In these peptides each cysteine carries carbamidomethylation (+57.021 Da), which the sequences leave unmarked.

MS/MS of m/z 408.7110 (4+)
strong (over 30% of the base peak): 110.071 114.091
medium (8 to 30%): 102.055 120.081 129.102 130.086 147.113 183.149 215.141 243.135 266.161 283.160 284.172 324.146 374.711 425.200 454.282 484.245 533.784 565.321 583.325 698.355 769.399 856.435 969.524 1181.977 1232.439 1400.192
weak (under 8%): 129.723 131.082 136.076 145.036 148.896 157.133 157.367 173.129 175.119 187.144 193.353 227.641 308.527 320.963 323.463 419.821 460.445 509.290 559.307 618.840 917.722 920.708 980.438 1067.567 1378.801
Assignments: y1 147.113; y2 284.172; y4 454.282; y4 2+ 227.641; y5 583.325; y6 698.355; y7 769.399; y8 856.435; y9 969.524; y10 2+ 533.784; b2 243.135; y1-H2O 129.102; y1-NH3 130.086; y2-H2O 266.161; y5-H2O 565.321; y5-H2O 2+ 283.160; a1 114.091; a2 215.141; WH internal 324.146; PLSAD internal 484.245; immonium E 102.055; immonium H 110.071
First choice: [Acetyl]-VTWHPLSADEGLHK, 99%
Modified residues: acetylation on the N-terminus | Theoretical neutral mass: 1630.8104 Da | Bond coverage: 10 of 13 | Source protein: Collagen alpha-1(XIV) chain (COL14A1, Q05707) | Residues: 642-655 | Organism: Homo sapiens | Stretches of unproven order: V1-T2, W3-H4, G11-L12

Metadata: Species of origin: Homo sapiens. Digested with trypsin. Which fragmentation method? HCD.